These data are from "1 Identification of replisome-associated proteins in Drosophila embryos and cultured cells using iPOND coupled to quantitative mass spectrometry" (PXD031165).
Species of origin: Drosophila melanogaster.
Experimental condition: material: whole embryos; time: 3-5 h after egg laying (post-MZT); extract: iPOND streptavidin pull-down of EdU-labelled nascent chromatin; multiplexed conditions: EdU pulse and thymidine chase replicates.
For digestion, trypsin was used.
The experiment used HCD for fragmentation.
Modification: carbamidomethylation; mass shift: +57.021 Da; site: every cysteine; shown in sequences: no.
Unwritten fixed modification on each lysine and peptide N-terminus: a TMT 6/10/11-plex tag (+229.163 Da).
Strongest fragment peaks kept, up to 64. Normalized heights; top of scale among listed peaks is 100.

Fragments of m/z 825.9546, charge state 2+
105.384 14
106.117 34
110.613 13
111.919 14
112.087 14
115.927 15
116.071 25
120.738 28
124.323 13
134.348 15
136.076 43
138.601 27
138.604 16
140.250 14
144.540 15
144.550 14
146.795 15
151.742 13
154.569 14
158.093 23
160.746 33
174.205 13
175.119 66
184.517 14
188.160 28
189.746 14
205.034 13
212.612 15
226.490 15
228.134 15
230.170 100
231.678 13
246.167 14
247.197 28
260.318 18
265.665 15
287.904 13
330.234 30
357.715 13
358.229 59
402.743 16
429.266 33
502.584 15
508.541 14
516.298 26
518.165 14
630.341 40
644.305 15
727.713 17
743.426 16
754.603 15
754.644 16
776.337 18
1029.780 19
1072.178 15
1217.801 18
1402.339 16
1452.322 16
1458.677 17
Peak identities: y1 (175.119), b1 (358.229), b2 (429.266), b3 (516.298), b4 (630.341), b5 (743.426), y1-NH3 (158.093), a1 (330.234), immonium R-NH3 (112.087), immonium Y (136.076), whole tag (230.170)
Best candidate: QASNLTYLEQVR
Reliability: 99%
Close rivals: none
Precursor mass error: +0.4 ppm; Share of listed intensity explained: 36%; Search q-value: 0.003; Residues whose order the peaks leave open: T6-V11